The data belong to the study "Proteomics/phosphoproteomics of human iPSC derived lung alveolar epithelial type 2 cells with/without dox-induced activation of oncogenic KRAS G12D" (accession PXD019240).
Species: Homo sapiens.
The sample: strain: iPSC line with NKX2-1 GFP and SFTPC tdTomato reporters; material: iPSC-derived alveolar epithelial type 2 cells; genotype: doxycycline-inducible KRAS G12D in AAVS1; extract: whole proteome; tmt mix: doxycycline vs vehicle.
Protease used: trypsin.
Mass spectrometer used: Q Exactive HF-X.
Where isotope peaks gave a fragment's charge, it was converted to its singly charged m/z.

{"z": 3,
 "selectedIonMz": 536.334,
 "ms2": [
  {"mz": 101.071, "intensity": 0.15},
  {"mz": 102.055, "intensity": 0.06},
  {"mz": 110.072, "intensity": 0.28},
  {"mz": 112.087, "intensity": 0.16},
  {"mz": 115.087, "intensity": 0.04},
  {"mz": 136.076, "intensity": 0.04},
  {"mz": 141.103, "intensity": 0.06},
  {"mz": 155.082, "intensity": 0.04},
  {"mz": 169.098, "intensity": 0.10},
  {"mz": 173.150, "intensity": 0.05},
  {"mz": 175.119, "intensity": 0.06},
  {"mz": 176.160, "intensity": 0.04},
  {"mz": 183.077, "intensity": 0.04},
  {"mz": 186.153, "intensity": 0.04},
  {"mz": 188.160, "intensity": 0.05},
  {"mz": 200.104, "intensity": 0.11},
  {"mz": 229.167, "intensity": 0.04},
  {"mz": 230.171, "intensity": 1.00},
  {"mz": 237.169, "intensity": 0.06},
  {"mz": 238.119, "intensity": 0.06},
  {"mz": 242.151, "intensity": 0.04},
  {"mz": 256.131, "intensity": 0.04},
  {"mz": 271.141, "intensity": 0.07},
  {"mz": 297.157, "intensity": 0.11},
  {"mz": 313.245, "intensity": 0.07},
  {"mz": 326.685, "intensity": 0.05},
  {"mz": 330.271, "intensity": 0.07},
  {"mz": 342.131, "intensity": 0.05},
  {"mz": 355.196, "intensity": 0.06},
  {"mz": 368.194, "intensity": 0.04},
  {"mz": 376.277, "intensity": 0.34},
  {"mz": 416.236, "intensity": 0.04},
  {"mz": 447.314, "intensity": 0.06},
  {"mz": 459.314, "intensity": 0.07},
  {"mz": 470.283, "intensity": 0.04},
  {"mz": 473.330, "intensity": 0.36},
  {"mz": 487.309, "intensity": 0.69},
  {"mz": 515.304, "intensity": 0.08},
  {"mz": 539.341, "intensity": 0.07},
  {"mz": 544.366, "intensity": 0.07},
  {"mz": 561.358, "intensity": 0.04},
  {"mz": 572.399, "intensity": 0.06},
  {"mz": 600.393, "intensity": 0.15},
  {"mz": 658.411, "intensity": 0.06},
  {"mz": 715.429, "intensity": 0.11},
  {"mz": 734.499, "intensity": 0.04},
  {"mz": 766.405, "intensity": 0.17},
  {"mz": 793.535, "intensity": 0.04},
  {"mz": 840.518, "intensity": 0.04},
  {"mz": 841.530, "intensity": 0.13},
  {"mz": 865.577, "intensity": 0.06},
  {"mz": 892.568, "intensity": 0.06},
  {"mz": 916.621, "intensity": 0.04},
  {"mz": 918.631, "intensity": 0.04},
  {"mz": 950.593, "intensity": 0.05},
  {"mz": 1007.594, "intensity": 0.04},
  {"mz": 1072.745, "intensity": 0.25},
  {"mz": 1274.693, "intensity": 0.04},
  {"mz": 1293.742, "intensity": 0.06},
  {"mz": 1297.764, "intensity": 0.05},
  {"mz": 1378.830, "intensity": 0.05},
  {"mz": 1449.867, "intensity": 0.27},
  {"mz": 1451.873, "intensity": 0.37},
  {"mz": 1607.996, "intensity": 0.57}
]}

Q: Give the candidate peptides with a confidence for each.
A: (+229.16)-FK(+229.16)SAGPGQK(+229.16), confident

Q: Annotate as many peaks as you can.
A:
101.071  imm(Q)
230.171  intact tag
376.277  y1
487.309  y2-NH3
561.358  y3
658.411  y4
715.429  y5
734.499  b2
793.535  a3
892.568  b4

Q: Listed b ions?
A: b2 and b4.

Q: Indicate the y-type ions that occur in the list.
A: y1, y3, y4 and y5.